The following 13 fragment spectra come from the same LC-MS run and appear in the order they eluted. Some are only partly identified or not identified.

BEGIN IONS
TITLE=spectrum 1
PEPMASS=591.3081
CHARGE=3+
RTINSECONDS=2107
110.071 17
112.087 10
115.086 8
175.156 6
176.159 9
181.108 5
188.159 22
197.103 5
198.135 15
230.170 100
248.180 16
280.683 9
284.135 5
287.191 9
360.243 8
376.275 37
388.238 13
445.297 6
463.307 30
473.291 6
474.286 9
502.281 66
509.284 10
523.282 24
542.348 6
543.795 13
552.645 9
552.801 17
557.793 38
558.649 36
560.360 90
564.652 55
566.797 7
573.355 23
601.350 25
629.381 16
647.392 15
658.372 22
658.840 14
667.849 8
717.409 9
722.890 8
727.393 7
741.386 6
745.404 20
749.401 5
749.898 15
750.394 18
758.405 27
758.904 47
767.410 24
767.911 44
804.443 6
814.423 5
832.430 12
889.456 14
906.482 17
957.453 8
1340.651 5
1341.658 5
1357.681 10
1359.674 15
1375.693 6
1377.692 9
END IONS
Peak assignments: 376.275 (y1 +K(+229.16)), 463.307 (y2 +S), 560.360 (y3 +P), 280.683 (y3^2), 287.191 (b1 +(+229.16)-G), 388.238 (b2 +T), 502.281 (b3 +N), 601.350 (b4 +V), 658.372 (b5 +G), 745.404 (b6 +S), 832.430 (b7 +S), 889.456 (b8 +G), 523.282 (b9^2 +R), 445.297 (y2-H2O), 542.348 (y3-H2O), 629.381 (y4-H3PO4), 727.393 (b6-H2O), 814.423 (b7-H2O), 557.793 (b10-H3PO4^2), 360.243 (a2), 474.286 (a3), 573.355 (a4), 717.409 (a6), 804.443 (a7), 558.649 (parent-H3PO4^3), 112.087 (immonium R-NH3), 230.170 (whole tag)
First choice: (+229.16)-GTNVGSSGRS(+79.97)PSK(+229.16) (99%)

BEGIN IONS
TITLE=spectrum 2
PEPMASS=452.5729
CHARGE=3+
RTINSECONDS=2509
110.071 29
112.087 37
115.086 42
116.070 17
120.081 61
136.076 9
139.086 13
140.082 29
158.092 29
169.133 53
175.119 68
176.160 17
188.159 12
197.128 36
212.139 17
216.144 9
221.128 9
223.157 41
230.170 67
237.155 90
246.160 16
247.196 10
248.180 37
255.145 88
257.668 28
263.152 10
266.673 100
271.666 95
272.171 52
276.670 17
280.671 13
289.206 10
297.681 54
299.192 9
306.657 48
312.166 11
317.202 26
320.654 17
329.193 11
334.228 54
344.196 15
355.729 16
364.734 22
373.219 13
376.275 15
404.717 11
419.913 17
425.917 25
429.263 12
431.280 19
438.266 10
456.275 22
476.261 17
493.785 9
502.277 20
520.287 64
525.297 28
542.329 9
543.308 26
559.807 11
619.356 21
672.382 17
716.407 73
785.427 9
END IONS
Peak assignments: 175.119 (y1 +R), 272.171 (y2 +P), 373.219 (y3 +T), 520.287 (y4 +F), 619.356 (y5 +V), 716.407 (y6 +P), 317.202 (b1 +(+229.16)-S), 237.155 (b2^2 +R), 320.654 (b3^2 +S(+79.97)), 158.092 (y1-NH3), 255.145 (y2-NH3), 502.277 (y4-H2O), 785.427 (y7-H3PO4), 456.275 (b2-NH3), 542.329 (b3-H3PO4), 271.666 (b3-H3PO4^2), 493.785 (b7-H3PO4^2), 289.206 (a1), 419.913 (parent-H3PO4^3), 169.133 (internal-PV-CO), 197.128 (internal-PV), 344.196 (internal-PVF), 112.087 (immonium R-NH3), 120.081 (immonium F), 230.170 (whole tag)
First choice: (+229.16)-SRS(+79.97)PVFTPR (99%)

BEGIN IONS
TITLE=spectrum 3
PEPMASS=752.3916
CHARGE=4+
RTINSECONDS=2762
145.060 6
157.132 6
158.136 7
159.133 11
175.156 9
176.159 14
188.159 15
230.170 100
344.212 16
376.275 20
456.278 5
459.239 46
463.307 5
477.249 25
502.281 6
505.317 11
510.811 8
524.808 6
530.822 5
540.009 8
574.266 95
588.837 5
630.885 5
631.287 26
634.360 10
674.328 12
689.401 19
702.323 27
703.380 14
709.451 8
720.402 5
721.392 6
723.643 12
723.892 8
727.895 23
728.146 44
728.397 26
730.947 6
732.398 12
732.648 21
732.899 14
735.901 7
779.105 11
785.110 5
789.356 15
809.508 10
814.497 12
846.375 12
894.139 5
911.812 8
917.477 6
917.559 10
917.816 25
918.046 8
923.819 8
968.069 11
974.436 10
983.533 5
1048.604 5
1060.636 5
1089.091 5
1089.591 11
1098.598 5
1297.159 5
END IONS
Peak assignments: 376.275 (y1 +K(+229.16)), 505.317 (y2 +E), 634.360 (y3 +E), 721.392 (y4 +S), 344.212 (b1 +(+229.16)-N), 459.239 (b2 +D), 574.266 (b3 +N(+0.98)), 631.287 (b4 +G), 702.323 (b5 +A), 789.356 (b6 +S), 846.375 (b7 +G), 974.436 (b8 +Q), 703.380 (y4-H2O), 1060.636 (y5-H2O), 530.822 (y5-H2O^2), 709.451 (y6-H2O^2), 809.508 (y8-H2O^2), 918.046 (y10-NH3^2), 968.069 (y11-H3PO4^2), 674.328 (a5), 727.895 (parent-H3PO4^4), 145.060 (internal-SG), 230.170 (whole tag), 728.146 (parent-H3PO4^4 13C), 728.397 (parent-H3PO4^4 13C2)
First choice: (+229.16)-NDN(+0.98)GASGQT(+79.97)SESIK(+229.16)K(+229.16)SEEK(+229.16) (90%)

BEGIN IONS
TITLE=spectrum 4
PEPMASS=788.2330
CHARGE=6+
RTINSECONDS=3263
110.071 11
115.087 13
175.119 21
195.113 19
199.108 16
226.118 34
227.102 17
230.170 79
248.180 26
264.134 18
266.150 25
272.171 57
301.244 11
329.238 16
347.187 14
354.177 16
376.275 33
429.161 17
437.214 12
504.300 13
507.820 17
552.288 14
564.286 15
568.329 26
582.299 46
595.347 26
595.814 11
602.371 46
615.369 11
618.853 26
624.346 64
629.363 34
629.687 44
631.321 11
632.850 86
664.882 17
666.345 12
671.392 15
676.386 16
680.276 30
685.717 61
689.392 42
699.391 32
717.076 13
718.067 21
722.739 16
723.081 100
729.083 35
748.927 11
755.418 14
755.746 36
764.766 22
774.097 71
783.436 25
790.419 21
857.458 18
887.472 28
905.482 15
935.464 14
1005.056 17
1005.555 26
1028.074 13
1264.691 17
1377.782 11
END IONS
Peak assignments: 175.119 (y1 +R), 272.171 (y2 +P), 680.276 (y6), 329.238 (b1 +(+229.16)-V), 666.345 (b10^2), 629.687 (b13^3 +PTK(+229.16)), 1028.074 (b15^2 +PA), 685.717 (b15^3), 718.067 (b16^3 +P), 774.097 (b18^3 +PA), 582.299 (y6-H3PO4), 935.464 (y9-H3PO4), 301.244 (a1), 266.150 (internal-PAP), 354.177 (internal-PQQ), 429.161 (internal-PESD), 437.214 (internal-PPQN), 631.321 (internal-PPPPQN), 110.071 (immonium H), 230.170 (whole tag)
First choice: (+229.16)-VHEPPREDAAPTK(+229.16)PAPPAPPPPQNLQPESDAPQQPGSS(+79.97)PR selected as M+1 (75%) or (+229.16)-VHEPPREDAAPTK(+229.16)PAPPAPPPPQNLQPESDAPQQPGS(+79.97)SPR selected as M+1 (10%)
Positional isomers that this scan does not fully resolve.

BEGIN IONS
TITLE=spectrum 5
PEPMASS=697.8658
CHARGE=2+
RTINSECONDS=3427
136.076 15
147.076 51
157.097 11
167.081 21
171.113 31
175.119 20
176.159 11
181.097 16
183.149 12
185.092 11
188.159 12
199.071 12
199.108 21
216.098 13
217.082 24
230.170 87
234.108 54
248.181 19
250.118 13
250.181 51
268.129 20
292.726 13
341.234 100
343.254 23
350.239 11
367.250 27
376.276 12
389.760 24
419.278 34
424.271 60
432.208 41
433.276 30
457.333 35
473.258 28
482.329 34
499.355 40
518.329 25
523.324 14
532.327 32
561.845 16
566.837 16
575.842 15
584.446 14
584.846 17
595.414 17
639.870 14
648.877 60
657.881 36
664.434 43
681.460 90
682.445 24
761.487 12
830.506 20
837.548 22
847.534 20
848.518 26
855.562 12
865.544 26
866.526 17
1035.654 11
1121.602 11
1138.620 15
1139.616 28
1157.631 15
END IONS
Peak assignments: 147.076 (y1 +Q), 234.108 (y2 +S), 432.208 (y4 +PT), 343.254 (b1 +(+229.16)-L), 499.355 (b2 +R), 216.098 (y2-H2O), 217.082 (y2-NH3), 482.329 (b2-NH3), 595.414 (b3-NH3), 681.460 (b4-H3PO4), 389.760 (b5-H3PO4^2), 865.544 (b6-H3PO4), 433.276 (b6-H3PO4^2), 473.258 (b6-H2O^2), 532.327 (b8-H3PO4^2), 575.842 (b9-H3PO4^2), 584.446 (a3), 648.877 (parent-H3PO4^2), 230.170 (whole tag)
First choice: (+229.16)-LRLS(+79.97)PSPTSQ (75%) or (+229.16)-LRLSPS(+79.97)PTSQ (20%)
Positional isomers that this scan does not fully resolve.

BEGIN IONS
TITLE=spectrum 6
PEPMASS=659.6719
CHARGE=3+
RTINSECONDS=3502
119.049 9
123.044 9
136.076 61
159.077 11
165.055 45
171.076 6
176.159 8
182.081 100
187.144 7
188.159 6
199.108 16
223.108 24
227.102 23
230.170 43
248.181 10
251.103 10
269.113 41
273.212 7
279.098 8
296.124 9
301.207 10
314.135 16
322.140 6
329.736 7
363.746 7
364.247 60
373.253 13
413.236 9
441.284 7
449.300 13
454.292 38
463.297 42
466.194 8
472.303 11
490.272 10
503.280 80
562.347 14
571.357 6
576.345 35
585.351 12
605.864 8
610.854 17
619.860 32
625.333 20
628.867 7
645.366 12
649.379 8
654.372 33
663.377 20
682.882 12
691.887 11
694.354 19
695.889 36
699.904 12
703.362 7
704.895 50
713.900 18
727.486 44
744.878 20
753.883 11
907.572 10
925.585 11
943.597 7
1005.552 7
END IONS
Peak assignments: 182.081 (y1 +Y), 269.113 (y2 +S), 301.207 (b1 +(+229.16)-A), 329.736 (b2^2 +K(+229.16)), 413.236 (b3^2 +S(+79.97)), 625.333 (b7^2), 251.103 (y2-H2O), 322.140 (y3-H2O), 727.486 (b3-H3PO4), 364.247 (b3-H3PO4^2), 925.585 (b5-H3PO4), 1005.552 (b5-H2O), 463.297 (b5-H3PO4^2), 503.280 (b5-H2O^2), 576.345 (b7-H3PO4^2), 619.860 (b8-H3PO4^2), 663.377 (b9-H3PO4^2), 703.362 (b9-H2O^2), 713.900 (b10-H3PO4^2), 753.883 (b10-H2O^2), 273.212 (a1), 159.077 (internal-AS), 199.108 (internal-PT), 227.102 (internal-PE), 296.124 (internal-PES-H2O), 314.135 (internal-PES), 136.076 (immonium Y), 230.170 (whole tag)
First choice: (+229.16)-AK(+229.16)S(+79.97)PTPESSTIASY (95%)

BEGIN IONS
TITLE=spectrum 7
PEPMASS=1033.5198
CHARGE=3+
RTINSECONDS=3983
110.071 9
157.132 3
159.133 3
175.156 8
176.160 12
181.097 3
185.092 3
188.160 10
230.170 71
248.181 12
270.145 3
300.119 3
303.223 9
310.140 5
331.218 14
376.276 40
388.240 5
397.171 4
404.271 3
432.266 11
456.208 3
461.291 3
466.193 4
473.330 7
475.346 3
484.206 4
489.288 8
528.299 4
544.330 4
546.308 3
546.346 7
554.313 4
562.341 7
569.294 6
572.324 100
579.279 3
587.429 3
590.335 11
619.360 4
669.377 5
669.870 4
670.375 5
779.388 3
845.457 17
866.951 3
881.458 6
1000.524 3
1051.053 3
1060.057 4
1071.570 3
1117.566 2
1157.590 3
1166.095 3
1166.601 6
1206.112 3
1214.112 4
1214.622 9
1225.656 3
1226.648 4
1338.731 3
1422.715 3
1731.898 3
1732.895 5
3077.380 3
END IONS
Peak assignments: 376.276 (y1 +K(+229.16)), 619.360 (y3 +QD), 845.457 (y5 +PE), 1225.656 (y8 +HSR), 1338.731 (y9 +L), 669.870 (y9^2), 1731.898 (y12 +TYE), 1214.112 (y19^2), 331.218 (b1 +(+229.16)-T), 432.266 (b2 +T), 489.288 (b3 +G), 1071.570 (y7-NH3), 572.324 (b4-H3PO4), 669.377 (b5-H3PO4), 881.458 (b7-H3PO4), 303.223 (a1), 404.271 (a2), 461.291 (a3), 300.119 (internal-PDS), 310.140 (internal-PPD), 397.171 (internal-PPDS), 484.206 (internal-PPDSS), 110.071 (immonium H), 230.170 (whole tag), 670.375 (y9^2 13C), 1214.622 (y19^2 13C), 1226.648 (y8 13C), 1732.895 (y12 13C)
First choice: (+229.16)-TTGT(+79.97)PPDSSLVTYELHSRPEQDK(+229.16) selected as M+2 (65%) or (+229.16)-TTGTPPDS(+79.97)SLVTYELHSRPEQDK(+229.16) selected as M+2 (20%) or (+229.16)-TTGTPPDSS(+79.97)LVTYELHSRPEQDK(+229.16) selected as M+2 (10%)
Positional isomers that this scan does not fully resolve.

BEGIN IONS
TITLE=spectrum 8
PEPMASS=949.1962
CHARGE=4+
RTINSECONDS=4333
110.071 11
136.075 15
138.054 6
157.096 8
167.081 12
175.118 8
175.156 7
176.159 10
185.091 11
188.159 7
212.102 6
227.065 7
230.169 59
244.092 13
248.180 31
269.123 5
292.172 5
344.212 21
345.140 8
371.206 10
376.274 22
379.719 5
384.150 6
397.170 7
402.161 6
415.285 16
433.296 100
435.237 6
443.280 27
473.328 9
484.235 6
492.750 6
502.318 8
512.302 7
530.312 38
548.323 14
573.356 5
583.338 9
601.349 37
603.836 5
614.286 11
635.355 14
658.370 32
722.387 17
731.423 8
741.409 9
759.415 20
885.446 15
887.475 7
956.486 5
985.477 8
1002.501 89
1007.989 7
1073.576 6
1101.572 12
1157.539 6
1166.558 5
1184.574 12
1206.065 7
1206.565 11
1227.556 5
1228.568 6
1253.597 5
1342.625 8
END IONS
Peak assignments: 376.274 (y1 +K(+229.16)), 433.296 (y2 +G), 548.323 (y3 +N(+0.98)), 635.355 (y4 +S), 722.387 (y5 +S), 885.446 (y6 +Y), 956.486 (y7 +A), 1184.574 (y9 +PM), 344.212 (b1 +(+229.16)-N), 443.280 (b2 +V), 530.312 (b3 +S), 601.349 (b4 +A), 658.370 (b5 +G), 759.415 (b6 +T), 887.475 (b7 +Q), 1002.501 (b8 +D), 1101.572 (b9 +V), 1166.558 (y9-H2O), 1253.597 (y10-H2O), 1007.989 (y16-H2O^2), 1157.539 (y19-H3PO4^2), 1206.065 (y20-H3PO4^2), 512.302 (b3-H2O), 583.338 (b4-H2O), 741.409 (b6-H2O), 985.477 (b8-NH3), 415.285 (a2), 502.318 (a3), 573.356 (a4), 731.423 (a6), 1073.576 (a9), 157.096 (internal-PS-CO), 167.081 (internal-PS-H2O), 185.091 (internal-PS), 244.092 (internal-QD), 345.140 (internal-TQD), 402.161 (internal-GTQD), 136.075 (immonium Y), 230.169 (whole tag), 1206.565 (y20-H3PO4^2 13C)
First choice: (+229.16)-NVSAGTQDVPSPPS(+79.97)DYVERVDSPMAYSSN(+0.98)GK(+229.16) (90%)

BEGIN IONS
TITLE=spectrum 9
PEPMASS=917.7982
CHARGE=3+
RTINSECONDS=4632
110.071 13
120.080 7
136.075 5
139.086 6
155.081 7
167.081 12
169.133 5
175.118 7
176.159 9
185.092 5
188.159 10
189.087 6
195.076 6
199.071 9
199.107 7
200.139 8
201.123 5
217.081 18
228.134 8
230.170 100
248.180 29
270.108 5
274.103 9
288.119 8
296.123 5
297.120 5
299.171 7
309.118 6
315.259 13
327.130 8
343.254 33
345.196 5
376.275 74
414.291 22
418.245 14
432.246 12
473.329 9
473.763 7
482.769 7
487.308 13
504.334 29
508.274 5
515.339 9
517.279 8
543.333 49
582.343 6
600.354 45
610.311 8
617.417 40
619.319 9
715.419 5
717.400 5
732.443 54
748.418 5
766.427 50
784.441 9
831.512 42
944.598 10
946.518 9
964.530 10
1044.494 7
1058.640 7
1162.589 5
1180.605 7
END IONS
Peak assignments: 376.275 (y1 +K(+229.16)), 504.334 (y2 +Q), 617.417 (y3 +L), 732.443 (y4 +D), 831.512 (y5 +V), 944.598 (y6 +L), 1058.640 (y7 +N), 343.254 (b1 +(+229.16)-I), 414.291 (b2 +A), 543.333 (b3 +E), 600.354 (b4 +G), 487.308 (y2-NH3), 715.419 (y4-NH3), 582.343 (b4-H2O), 766.427 (b6-H3PO4), 964.530 (b8-H3PO4), 1044.494 (b8-H2O), 1180.605 (b10-H3PO4), 315.259 (a1), 515.339 (a3), 155.081 (internal-GP), 189.087 (internal-TS), 199.071 (internal-SE-H2O), 199.107 (internal-PT), 200.139 (internal-NL-CO), 217.081 (internal-SE), 228.134 (internal-NL), 270.108 (internal-ASE-H2O), 274.103 (internal-SEG), 288.119 (internal-ASE), 299.171 (internal-ANL), 230.170 (whole tag)
First choice: (+229.16)-IAEGPS(+79.97)PTSEGASEANLVDLQK(+229.16) (95%)

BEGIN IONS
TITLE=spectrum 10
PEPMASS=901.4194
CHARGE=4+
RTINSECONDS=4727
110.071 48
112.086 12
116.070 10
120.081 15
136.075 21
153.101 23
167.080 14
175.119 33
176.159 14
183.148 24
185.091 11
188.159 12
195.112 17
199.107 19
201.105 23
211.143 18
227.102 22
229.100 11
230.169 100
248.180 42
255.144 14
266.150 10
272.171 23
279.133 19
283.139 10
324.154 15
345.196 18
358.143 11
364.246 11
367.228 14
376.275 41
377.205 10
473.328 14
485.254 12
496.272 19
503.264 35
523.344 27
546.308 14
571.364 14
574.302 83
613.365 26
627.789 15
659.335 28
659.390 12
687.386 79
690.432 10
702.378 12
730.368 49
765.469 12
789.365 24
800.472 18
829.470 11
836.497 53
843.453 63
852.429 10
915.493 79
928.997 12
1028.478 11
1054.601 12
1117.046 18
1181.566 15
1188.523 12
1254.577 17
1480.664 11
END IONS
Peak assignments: 175.119 (y1 +R), 272.171 (y2 +P), 836.497 (y8), 345.196 (b1 +(+229.16)-D), 503.264 (b3 +AS), 574.302 (b4 +A), 687.386 (b5 +L), 800.472 (b6 +L), 915.493 (b7 +D), 1480.664 (b24^2), 255.144 (y2-NH3), 485.254 (b3-H2O), 546.308 (a4), 659.390 (a5), 266.150 (internal-PPA), 358.143 (internal-PME), 110.071 (immonium H), 112.086 (immonium R-NH3), 230.169 (whole tag)
First choice: (+229.16)-DASALLDPMEC(+57.02)TDTAEEQRVHS(+79.97)PPASLVPR selected as M+1 (70%) or (+229.16)-DASALLDPMEC(+57.02)T(+79.97)DTAEEQRVHSPPASLVPR selected as M+1 (10%) or (+229.16)-DASALLDPMEC(+57.02)TDT(+79.97)AEEQRVHSPPASLVPR selected as M+1 (5%) or (+229.16)-DASALLDPMEC(+57.02)T(+79.97)DTAEEQ(+0.98)RVHSPPASLVPR (5%)

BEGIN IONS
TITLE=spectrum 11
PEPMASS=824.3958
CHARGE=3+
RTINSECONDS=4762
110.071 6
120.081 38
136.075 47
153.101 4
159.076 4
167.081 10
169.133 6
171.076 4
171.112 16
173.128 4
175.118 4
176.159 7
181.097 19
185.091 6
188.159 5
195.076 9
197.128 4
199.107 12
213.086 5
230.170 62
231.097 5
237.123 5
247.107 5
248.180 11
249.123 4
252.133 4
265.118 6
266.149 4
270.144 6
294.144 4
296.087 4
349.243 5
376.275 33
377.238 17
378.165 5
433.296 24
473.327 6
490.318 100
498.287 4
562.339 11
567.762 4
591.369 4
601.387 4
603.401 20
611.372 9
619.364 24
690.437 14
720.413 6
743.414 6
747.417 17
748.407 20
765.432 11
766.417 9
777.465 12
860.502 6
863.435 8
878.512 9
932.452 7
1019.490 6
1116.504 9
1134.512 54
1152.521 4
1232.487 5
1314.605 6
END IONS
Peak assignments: 376.275 (y1 +K(+229.16)), 433.296 (y2 +G), 603.401 (y4 +LG), 690.437 (y5 +S), 777.465 (y6 +S), 878.512 (y7 +T), 377.238 (b1 +(+229.16)-F), 490.318 (b2 +L), 619.364 (b3 +E), 748.407 (b4 +E), 863.435 (b5 +N(+0.98)), 1232.487 (b8 +S(+79.97)SD), 860.502 (y7-H2O), 932.452 (b6-H3PO4), 1019.490 (b7-H3PO4), 1134.512 (b8-H3PO4), 349.243 (a1), 591.369 (a3), 720.413 (a4), 171.112 (internal-LG), 181.097 (internal-PT-H2O), 185.091 (internal-DP-CO), 199.107 (internal-PT), 213.086 (internal-DP), 237.123 (internal-TY-CO), 247.107 (internal-TY-H2O), 265.118 (internal-TY), 120.081 (immonium F), 136.075 (immonium Y), 230.170 (whole tag)
First choice: (+229.16)-FLEEN(+0.98)S(+79.97)SDPTYTSSLGGK(+229.16) (90%)

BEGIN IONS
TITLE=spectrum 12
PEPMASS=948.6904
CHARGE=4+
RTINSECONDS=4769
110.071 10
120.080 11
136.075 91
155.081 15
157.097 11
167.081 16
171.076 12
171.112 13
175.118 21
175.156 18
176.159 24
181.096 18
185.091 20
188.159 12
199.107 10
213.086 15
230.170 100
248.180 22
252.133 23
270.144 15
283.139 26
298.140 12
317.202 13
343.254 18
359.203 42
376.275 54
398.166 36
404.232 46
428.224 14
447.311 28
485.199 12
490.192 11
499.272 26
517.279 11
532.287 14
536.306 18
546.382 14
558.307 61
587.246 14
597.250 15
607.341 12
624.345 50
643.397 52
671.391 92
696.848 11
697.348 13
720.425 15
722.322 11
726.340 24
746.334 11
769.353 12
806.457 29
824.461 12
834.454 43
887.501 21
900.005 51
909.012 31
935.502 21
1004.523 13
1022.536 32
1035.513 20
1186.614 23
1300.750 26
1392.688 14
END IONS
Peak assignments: 175.118 (y1 +R), 359.203 (y3 +PS), 722.322 (y6 +PVS(+79.97)), 317.202 (b1 +(+229.16)-S), 404.232 (b2 +S), 558.307 (b4 +PG), 671.391 (b5 +L), 834.454 (b6 +Y), 935.502 (b7 +T), 1022.536 (b8 +S), 428.224 (y4-H3PO4), 624.345 (y6-H3PO4), 824.461 (y8-H3PO4), 746.334 (y14-NH3^2), 1004.523 (b8-H2O), 643.397 (a5), 806.457 (a6), 252.133 (internal-PTA-H2O), 270.144 (internal-PTA), 283.139 (internal-PGQ), 398.166 (internal-PGQD), 485.199 (internal-PGQDS), 490.192 (internal-PYGGD), 587.246 (internal-PPYGGD), 136.075 (immonium Y), 230.170 (whole tag)
First choice: (+229.16)-SSPGLYTSPGQDSLQPTAVS(+79.97)PPYGGDISPVS(+79.97)PSR selected as M+1 (35%) or (+229.16)-SSPGLYTSPGQDSLQPTAVSPPY(+79.97)GGDISPVS(+79.97)PSR selected as M+1 (30%) or (+229.16)-SSPGLYTSPGQDS(+79.97)LQPTAVSPPYGGDISPVS(+79.97)PSR selected as M+1 (10%)
Positional isomers that this scan does not fully resolve.

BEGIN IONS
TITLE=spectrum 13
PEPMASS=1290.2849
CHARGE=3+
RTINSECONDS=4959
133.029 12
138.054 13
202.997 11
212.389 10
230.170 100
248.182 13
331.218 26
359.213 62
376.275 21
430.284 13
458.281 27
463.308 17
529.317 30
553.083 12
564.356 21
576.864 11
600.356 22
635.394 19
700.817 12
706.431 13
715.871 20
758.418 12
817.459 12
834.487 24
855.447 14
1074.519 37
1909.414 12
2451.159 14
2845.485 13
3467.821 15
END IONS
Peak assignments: 376.275 (y1 +K(+229.16)), 463.308 (y2 +S), 564.356 (y3 +T), 635.394 (y4 +A), 706.431 (y5 +A), 834.487 (y6 +Q), 359.213 (b1 +(+229.16)-E), 458.281 (b2 +V), 529.317 (b3 +A), 600.356 (b4 +A), 1074.519 (b8), 715.871 (b11^2 +VTR), 817.459 (y6-NH3), 855.447 (b14-H3PO4^2), 331.218 (a1), 430.284 (a2), 230.170 (whole tag)
First choice: (+229.16)-EVAATEEDVTRLPS(+79.97)PTS(+79.97)PFSSLSQDQAATSK(+229.16) selected as M+1 (40%) or (+229.16)-EVAATEEDVTRLPS(+79.97)PTSPFSSLS(+79.97)QDQAATSK(+229.16) selected as M+1 (15%) or (+229.16)-EVAATEEDVTRLPS(+79.97)PTSPFSS(+79.97)LSQDQAATSK(+229.16) selected as M+1 (10%) or (+229.16)-EVAATEEDVTRLPS(+79.97)PTSPFS(+79.97)SLSQDQAATSK(+229.16) selected as M+1 (10%)
Positional isomers that this scan does not fully resolve.

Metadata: The biological source of the sample is Homo sapiens. Sample conditions: strain: KKU-213; material: biliary tract cancer cells; extract: IMAC phosphopeptide enrichment. The proteins had been digested by trypsin. Instrument: Q Exactive.